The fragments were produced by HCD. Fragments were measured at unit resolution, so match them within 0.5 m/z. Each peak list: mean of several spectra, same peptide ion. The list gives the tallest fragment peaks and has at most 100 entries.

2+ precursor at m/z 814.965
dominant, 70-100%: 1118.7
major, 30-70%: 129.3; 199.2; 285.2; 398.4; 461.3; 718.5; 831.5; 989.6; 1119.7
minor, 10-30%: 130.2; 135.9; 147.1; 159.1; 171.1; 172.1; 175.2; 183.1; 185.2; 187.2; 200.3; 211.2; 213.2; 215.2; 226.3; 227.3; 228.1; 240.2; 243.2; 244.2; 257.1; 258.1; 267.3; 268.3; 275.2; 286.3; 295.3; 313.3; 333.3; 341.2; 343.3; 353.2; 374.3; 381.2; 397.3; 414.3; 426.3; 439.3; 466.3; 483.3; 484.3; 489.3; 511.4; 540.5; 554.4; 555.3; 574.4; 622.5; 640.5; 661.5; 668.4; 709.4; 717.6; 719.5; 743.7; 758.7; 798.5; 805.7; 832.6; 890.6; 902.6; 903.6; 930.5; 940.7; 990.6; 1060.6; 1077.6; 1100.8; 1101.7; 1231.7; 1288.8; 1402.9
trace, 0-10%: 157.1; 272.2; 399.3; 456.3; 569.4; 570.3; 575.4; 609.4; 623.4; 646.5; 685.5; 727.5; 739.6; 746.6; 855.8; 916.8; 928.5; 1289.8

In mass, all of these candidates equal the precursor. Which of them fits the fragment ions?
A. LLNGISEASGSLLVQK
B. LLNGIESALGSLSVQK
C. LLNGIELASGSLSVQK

B

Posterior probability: 0.99
Fragment annotation: 129.3 is y1-H2O or y2-H2O 2+ | 147.1 is y1 | 199.2 is a2 | 227.3 is b2 | 275.2 is y2 | 313.3 is a3 | 341.2 is b3 | 374.3 is y3 | 381.2 is b4-NH3 | 398.4 is b4 | 399.3 is b4 13C | 461.3 is y4 | 483.3 is a5 | 511.4 is b5 | 574.4 is y5 | 640.5 is b6 | 661.5 is y6 | 709.4 is b7-H2O | 718.5 is y7 | 719.5 is y7 13C | 727.5 is b7 | 758.7 is y15 2+ | 798.5 is b8 | 831.5 is y8 | 832.6 is y8 13C | 902.6 is y9 | 903.6 is y9 13C | 989.6 is y10 | 990.6 is y10 13C | 1118.7 is y11 | 1119.7 is y11 13C | 1231.7 is y12 | 1288.8 is y13 | 1289.8 is y13 13C | 1402.9 is y14